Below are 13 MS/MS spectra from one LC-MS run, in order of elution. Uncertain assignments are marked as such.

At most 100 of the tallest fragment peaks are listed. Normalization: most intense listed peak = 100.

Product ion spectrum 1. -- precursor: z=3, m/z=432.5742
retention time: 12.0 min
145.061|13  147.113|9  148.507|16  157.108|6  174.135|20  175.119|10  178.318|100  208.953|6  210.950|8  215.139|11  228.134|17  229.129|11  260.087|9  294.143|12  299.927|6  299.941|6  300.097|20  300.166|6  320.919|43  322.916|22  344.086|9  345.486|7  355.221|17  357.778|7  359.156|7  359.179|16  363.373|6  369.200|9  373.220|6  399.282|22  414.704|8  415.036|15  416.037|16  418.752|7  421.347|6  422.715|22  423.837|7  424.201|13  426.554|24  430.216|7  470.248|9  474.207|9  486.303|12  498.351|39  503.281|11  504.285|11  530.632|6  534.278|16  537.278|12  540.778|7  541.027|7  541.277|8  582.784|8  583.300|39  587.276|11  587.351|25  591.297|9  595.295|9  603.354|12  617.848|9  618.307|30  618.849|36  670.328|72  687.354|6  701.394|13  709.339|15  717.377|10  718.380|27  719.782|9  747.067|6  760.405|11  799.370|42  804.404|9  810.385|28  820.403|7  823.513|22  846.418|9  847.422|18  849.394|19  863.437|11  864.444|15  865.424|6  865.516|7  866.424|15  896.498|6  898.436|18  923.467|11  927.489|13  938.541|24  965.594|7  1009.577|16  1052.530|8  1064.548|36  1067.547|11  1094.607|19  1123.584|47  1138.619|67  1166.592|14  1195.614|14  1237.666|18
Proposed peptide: RKPVEVPDAER
Reliability: 0.99
Alternatives: none in contention
Chemical formula: C55H94N18O18
Calculated monoisotopic mass: 1294.6993 Da
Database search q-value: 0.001
Precursor neutral mass: 1294.701 Da
Residues the ladder does not order: K2-P3
Peak identities:
157.108 y1-H2O
174.135 c1
175.119 y1
294.143 y5++
355.221 b6++
359.179 z3
399.282 c3
474.207 z4
498.351 c4
587.276 y5
670.328 z6
799.370 z7
823.513 c7
898.436 z8
938.541 c8
1009.577 c9
1123.584 z10
1138.619 c10
Likely also present: GSDVENLK, 2+, precursor 431.22. Ions: b2 145.061, y1 147.113, b3 260.087, b4 359.156, y4 503.281, y6 717.377, y7 804.404

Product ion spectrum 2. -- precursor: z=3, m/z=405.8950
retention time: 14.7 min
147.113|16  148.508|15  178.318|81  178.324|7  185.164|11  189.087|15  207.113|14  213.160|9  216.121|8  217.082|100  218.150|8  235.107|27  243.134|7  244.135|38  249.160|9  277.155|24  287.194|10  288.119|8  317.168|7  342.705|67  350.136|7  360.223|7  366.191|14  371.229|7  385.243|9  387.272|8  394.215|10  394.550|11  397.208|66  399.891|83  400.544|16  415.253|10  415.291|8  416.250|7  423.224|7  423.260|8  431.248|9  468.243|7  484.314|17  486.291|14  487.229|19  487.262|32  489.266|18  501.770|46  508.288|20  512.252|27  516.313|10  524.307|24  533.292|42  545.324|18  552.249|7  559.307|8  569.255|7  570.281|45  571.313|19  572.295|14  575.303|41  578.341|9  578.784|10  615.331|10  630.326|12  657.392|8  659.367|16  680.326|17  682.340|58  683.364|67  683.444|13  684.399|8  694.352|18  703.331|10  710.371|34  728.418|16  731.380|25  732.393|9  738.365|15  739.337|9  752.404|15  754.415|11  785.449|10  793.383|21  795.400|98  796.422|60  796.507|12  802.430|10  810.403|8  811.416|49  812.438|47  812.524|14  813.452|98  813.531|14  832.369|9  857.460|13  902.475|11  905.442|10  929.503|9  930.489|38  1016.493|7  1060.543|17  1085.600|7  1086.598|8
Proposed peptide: no confident match
Precursor neutral mass: 1214.663 Da

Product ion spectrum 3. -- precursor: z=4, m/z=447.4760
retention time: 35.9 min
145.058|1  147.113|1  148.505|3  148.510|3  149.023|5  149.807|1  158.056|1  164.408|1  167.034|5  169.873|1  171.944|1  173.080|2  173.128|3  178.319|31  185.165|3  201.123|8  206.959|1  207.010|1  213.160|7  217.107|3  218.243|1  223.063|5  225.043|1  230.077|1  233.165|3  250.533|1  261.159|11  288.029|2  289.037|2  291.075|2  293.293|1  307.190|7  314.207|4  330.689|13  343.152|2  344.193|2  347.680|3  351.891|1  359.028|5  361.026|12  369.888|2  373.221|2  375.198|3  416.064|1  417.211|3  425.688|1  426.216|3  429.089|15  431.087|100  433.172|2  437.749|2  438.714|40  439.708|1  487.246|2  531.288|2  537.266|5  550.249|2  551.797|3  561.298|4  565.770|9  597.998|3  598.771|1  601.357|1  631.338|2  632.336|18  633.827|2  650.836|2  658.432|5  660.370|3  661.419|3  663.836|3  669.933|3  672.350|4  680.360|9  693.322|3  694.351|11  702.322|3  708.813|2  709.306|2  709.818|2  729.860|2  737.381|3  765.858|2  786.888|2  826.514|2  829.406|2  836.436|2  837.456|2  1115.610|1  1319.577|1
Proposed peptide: TPNSPGMLDEHYGLKK
Reliability: 0.75
Alternatives: another sequence or form (0.25)
Precursor neutral mass: 1785.875 Da
Peak identities:
147.113 y1
373.221 y6++
417.211 c4
487.246 z8++
551.797 y9++
598.771 c11++
694.351 y12++
702.322 c7
708.813 c13++
729.860 z13++
786.888 z14++
829.406 c15++

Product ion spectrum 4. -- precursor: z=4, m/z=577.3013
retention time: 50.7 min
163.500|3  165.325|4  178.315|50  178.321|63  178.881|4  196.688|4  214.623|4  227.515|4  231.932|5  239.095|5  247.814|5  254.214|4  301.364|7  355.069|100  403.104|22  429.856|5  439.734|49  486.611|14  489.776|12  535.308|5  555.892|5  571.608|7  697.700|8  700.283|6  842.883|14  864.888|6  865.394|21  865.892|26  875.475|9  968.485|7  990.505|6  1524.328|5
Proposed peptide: unidentified
Precursor neutral mass: 2305.176 Da

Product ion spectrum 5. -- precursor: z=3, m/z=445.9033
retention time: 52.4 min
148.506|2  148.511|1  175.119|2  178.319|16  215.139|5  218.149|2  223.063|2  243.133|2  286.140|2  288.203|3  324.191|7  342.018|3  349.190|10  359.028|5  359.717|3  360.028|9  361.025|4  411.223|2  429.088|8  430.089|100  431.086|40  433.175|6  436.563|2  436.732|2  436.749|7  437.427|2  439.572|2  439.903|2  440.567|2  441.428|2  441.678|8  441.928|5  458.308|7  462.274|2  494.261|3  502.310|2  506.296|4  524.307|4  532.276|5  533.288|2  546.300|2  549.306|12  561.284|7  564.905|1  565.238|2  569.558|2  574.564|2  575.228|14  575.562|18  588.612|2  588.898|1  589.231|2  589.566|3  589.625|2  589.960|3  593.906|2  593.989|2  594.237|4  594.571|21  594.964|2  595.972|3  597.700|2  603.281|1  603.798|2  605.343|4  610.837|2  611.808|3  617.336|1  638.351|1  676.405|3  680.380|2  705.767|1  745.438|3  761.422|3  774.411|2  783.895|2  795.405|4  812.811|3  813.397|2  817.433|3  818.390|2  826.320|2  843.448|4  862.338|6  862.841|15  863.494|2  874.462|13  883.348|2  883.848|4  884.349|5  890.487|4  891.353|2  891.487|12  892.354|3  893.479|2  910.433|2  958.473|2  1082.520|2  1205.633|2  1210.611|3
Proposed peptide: no reliable match
Precursor neutral mass: 1334.688 Da

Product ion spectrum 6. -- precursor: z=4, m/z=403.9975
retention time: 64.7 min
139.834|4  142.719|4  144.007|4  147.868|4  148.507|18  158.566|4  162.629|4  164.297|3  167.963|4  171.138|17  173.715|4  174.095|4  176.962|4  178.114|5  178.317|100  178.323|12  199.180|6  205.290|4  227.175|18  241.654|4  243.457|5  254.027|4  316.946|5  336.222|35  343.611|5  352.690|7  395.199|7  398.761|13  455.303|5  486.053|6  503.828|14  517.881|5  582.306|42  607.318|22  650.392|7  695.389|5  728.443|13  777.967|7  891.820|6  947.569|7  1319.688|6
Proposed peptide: TAHPSLPLLAPALRR
Reliability: 0.85
Alternatives: another sequence or form (0.15)
Chemical formula: C73H125N23O18
Calculated monoisotopic mass: 1611.9573 Da
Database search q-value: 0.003
Precursor neutral mass: 1611.961 Da
Residues the ladder does not order: T1-L6, A10-L13
Peak identities:
336.222 y9+++
352.690 b7++
398.761 y7++
455.303 y8++
503.828 y9++
607.318 b6
650.392 c13++
728.443 c14++
947.569 c9

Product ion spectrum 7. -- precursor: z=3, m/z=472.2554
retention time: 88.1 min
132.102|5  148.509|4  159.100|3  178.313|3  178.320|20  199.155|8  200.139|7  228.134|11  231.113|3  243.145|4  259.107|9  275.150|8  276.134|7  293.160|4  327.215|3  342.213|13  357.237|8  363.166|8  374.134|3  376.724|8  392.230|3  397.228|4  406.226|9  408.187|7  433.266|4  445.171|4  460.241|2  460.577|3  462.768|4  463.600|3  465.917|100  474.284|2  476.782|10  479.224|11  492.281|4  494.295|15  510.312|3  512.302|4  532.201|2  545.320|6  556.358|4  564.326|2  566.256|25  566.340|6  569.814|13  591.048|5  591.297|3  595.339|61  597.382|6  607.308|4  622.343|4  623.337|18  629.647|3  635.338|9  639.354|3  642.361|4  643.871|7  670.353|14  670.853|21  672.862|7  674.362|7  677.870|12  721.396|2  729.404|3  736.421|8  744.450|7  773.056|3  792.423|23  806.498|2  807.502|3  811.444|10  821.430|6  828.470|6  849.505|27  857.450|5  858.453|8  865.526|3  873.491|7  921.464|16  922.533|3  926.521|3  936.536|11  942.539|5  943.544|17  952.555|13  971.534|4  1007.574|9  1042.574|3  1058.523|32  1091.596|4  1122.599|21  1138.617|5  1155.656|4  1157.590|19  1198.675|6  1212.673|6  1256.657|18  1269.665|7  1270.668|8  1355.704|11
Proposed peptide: unassigned
Precursor neutral mass: 1413.744 Da
Some peaks fit a peptide that may have been co-isolated: QFDASIIEHVVR, 3+, precursor 471.92. Ions: b2 276.134, y4 510.312, y5 639.354, y7 865.526, y8 952.555, y10 1138.617

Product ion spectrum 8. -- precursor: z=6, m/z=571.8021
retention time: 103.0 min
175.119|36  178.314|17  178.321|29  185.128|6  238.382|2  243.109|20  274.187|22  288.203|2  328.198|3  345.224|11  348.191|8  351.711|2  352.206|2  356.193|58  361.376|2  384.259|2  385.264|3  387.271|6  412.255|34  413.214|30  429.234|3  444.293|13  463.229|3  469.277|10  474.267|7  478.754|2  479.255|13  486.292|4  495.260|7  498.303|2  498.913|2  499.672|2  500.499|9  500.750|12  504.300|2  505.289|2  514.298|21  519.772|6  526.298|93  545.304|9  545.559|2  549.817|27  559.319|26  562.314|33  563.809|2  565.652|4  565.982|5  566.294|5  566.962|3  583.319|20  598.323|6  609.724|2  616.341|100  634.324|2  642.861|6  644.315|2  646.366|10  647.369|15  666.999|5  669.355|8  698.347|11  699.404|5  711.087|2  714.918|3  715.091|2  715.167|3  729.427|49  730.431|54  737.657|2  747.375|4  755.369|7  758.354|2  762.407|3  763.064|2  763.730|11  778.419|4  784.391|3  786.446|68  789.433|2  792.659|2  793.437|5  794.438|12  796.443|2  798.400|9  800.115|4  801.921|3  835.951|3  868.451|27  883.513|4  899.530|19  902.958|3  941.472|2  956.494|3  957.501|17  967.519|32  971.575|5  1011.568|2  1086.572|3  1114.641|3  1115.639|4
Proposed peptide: none found
Precursor neutral mass: 3424.769 Da

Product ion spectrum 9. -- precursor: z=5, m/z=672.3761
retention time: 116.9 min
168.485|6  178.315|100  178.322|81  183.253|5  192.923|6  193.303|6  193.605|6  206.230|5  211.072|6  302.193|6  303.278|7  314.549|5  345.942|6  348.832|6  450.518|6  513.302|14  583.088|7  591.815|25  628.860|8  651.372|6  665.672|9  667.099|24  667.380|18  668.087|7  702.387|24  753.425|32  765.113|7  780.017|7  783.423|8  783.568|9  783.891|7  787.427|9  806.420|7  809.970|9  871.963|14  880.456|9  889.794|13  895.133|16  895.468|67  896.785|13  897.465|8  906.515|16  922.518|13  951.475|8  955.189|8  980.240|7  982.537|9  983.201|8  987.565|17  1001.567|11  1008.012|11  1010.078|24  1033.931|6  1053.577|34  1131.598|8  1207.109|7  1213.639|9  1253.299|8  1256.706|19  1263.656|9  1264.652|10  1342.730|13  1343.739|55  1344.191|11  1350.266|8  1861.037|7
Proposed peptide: no confident match
Precursor neutral mass: 3356.844 Da

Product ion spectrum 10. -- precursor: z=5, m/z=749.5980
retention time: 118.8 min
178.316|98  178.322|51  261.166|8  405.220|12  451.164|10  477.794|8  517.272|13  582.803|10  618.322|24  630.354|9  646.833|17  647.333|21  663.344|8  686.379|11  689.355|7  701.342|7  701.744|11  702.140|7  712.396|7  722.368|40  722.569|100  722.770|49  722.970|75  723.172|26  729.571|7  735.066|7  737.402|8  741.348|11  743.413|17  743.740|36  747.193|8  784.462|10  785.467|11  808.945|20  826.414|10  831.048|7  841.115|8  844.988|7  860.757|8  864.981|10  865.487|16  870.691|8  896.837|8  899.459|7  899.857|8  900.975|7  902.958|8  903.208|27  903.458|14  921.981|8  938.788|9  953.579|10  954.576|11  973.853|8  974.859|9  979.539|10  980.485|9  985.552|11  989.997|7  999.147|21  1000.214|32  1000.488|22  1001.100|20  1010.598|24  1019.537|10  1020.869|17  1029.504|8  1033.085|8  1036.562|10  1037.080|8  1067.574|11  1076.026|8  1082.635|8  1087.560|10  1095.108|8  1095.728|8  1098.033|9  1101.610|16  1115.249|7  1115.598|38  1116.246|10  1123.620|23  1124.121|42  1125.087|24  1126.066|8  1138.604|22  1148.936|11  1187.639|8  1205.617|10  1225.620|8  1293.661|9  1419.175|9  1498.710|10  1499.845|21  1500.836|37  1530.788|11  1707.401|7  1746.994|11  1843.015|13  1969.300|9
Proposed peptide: no peptide assigned
Precursor neutral mass: 3742.954 Da

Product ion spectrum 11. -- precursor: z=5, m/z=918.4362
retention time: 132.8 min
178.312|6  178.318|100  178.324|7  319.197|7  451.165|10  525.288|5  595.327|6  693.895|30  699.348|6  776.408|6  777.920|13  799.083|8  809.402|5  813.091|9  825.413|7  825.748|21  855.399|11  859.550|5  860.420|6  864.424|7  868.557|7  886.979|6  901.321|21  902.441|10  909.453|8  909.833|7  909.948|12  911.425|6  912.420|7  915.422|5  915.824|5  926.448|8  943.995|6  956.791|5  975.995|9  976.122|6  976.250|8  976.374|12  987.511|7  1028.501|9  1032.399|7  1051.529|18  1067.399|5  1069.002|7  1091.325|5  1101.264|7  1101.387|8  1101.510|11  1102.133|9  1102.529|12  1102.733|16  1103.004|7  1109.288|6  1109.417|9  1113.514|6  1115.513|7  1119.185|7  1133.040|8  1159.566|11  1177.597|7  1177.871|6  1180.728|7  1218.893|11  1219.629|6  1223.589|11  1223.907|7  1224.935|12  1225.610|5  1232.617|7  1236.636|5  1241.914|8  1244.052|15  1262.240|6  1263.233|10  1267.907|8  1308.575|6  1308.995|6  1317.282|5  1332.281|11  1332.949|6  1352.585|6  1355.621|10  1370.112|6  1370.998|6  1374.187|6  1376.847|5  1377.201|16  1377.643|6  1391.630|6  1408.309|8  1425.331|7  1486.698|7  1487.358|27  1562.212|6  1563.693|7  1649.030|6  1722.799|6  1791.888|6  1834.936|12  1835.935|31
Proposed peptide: no peptide assigned
Precursor neutral mass: 4587.145 Da

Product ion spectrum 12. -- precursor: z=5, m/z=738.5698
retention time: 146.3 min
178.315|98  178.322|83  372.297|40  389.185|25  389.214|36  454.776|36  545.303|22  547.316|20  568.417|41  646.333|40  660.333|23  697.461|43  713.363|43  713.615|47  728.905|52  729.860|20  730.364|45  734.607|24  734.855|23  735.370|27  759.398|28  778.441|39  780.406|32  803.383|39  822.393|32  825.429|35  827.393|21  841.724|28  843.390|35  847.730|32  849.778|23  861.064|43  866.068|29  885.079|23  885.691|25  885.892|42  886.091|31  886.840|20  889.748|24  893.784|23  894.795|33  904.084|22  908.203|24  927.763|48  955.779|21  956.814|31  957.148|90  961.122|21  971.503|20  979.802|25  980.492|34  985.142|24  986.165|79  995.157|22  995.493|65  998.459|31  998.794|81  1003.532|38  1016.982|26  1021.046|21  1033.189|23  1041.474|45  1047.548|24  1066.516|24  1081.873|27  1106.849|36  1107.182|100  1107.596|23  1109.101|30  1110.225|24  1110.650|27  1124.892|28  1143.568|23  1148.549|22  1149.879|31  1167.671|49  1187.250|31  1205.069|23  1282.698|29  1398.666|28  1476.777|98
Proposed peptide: IIKVPEEVGGAGDNYVFLSSMIHAHADDLFQGMK
Reliability: 0.80
Alternatives: another sequence or form (0.20)
Precursor neutral mass: 3687.813 Da
Peak identities:
372.297 c3
454.776 b8++
547.316 b11++
568.417 c5
697.461 c6
780.406 c15++
803.383 z21+++
822.393 z7
825.429 c23+++
841.724 z22+++
866.068 y23+++
885.892 y16-NH3++
889.748 y24+++
894.795 c25+++
927.763 y26+++
956.814 c27+++
957.148 c27+++ 13C
995.157 c28+++
995.493 c28+++ 13C
998.459 z28+++
998.794 z28+++ 13C
1003.532 c19++
1041.474 z29+++
1081.873 c30+++
1106.849 z31+++
1107.182 z31+++ 13C
1110.650 c11
1143.568 c32+++
1167.671 c12
1187.250 c33+++
1282.698 c13

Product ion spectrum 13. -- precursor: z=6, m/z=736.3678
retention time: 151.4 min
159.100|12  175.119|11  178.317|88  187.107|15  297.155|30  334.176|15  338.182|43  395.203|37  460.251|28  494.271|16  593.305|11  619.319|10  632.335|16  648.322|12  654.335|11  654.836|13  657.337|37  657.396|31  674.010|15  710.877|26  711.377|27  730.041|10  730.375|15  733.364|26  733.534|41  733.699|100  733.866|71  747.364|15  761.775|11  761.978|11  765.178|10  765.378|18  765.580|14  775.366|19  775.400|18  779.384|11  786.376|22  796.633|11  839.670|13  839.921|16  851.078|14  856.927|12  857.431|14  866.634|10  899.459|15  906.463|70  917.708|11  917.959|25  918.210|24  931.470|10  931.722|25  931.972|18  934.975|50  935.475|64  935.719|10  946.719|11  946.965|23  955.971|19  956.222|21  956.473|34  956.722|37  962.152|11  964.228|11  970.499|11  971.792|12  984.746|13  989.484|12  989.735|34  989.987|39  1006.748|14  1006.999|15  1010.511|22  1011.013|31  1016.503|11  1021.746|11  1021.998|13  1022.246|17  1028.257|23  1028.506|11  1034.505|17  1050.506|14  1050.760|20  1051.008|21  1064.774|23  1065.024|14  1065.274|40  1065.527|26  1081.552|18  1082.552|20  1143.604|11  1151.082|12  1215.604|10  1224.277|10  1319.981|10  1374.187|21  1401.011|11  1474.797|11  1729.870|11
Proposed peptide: unidentified
Precursor neutral mass: 4412.163 Da
Some peaks fit a peptide that may have been co-isolated: SVFPIISYSGNAALEYVGYR, 3+, precursor 736.05. Ions: y1 175.119, b2 187.107, b3 334.176, y2 338.182, y3 395.203, y4 494.271, y5 657.337, b6 657.396, y6 786.376, y7 899.459, y8 970.499

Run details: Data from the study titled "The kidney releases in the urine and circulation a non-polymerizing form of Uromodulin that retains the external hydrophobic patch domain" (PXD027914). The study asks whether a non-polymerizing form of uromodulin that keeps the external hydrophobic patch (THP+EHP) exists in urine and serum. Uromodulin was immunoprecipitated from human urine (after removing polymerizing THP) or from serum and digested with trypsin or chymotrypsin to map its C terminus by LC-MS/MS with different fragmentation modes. Experimental condition: organism: Homo sapiens; method: Orbitrap Fusion Lumos, trypsin digest, EThcD. The proteins underwent trypsin digestion. Peptide fragmentation: EThcD.